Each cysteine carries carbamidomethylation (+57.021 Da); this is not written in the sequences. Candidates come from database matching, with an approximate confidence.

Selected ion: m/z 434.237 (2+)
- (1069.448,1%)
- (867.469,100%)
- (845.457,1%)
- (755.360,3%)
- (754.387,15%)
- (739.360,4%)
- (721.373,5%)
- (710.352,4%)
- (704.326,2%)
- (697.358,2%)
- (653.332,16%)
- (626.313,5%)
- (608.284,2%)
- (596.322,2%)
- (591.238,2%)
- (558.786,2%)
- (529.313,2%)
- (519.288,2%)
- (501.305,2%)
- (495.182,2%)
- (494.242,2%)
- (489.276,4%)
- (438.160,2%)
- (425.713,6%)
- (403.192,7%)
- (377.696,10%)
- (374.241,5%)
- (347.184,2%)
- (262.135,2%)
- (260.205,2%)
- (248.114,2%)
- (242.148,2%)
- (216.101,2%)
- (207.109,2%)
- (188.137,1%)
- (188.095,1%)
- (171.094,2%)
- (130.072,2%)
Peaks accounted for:
y3	374.241
y4	489.276
y6	697.358
y7	754.387
y7^2	377.696
b3	242.148
b5	494.242
b6	608.284
b7	721.373
b7-17	704.326
precursor	867.469
Best candidate: LGAHDNLK
ID confidence: 0.99
Monoisotopic mass: 866.4610 Da; Cleavages seen: 7 of 7; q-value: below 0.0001; Observed mass: 866.459 Da; Residues the ladder does not order: none

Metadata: Protease for the digest: trypsin.